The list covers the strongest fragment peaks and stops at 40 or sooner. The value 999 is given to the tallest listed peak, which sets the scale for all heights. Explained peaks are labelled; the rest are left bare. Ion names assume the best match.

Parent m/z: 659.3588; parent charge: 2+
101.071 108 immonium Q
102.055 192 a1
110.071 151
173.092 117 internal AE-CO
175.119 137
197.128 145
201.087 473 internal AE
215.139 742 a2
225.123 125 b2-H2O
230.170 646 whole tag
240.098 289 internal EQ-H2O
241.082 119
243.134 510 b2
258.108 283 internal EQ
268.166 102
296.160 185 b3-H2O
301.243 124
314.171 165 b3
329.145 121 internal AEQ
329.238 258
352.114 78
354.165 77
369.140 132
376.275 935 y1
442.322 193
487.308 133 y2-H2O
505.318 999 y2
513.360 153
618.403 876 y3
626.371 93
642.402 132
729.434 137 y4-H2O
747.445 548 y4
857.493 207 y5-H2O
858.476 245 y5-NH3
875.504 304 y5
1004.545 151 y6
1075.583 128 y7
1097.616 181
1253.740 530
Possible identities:
1. ELAEQELEK(tmt) | 0.99
Molecular formula: C54[13C]4H97N12[15N]O21
Calculated mass: 1316.7027 Da
Precursor mass error: +0.3 ppm
Share of listed intensity explained: 77%
Bonds covered: 7 of 8
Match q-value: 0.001
Source protein: Plectin (PLEC, Q15149)
Residues the ladder does not order: E1-L2

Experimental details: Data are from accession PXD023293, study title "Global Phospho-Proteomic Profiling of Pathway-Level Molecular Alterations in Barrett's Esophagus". This one is from Homo sapiens. Cleavage enzyme: trypsin. Instrument = Q Exactive HF-X. The software merged each recognised isotope cluster into one peak at charge 1.